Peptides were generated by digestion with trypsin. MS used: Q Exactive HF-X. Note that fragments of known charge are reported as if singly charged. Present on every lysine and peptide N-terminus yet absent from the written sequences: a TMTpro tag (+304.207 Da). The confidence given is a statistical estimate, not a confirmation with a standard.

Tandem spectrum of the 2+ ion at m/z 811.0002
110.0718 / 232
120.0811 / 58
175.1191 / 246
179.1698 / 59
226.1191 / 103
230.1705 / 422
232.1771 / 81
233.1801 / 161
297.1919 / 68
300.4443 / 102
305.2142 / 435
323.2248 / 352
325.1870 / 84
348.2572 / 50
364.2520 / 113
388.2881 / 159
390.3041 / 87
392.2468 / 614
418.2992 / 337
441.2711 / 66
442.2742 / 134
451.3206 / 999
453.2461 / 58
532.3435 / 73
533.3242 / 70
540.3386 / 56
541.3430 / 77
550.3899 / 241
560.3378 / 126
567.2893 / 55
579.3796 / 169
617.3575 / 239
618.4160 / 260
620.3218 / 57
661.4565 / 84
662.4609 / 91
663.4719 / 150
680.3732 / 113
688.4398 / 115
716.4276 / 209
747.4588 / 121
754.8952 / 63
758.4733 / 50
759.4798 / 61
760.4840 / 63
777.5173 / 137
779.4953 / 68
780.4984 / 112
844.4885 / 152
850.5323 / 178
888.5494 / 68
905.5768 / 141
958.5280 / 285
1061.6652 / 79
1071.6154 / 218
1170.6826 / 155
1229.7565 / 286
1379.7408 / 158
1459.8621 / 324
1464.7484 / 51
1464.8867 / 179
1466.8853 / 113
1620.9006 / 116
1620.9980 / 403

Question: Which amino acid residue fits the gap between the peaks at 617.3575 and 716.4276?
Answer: Observed 99.0701, residue mass 99.0684, matched to valine (V).

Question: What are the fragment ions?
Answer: 451.3206 y1 +K, 550.3899 y2 +V, 663.4719 y3 +L, 777.5173 y4 +N, 905.5768 y5 +Q, 1061.6652 y7 +GV, 1229.7565 y9 +PA, 392.2468 b1 +S, 560.3378 b3 +PA, 617.3575 b4 +G, 716.4276 b5 +V, 844.4885 b6 +Q, 958.5280 b7 +N, 1071.6154 b8 +L, 1170.6826 b9 +V, 760.4840 y4-NH3, 888.5494 y5-NH3, 364.2520 a1, 532.3435 a3, 1620.9980 precursor, 226.1191 internal PAG, 325.1870 internal PAGV, 453.2461 internal PAGVQ, 567.2893 internal PAGVQN, 305.2142 intact tag

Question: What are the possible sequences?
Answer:
1) SPAGVQNLVK (high, 99%)

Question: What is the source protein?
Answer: NAD(P) transhydrogenase, mitochondrial (NNT, Q13423), residues 75 to 84.

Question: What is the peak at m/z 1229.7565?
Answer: mz=1229.7565; ion=y9; description=the last 9 residues (PAGVQNLVK), charge 1+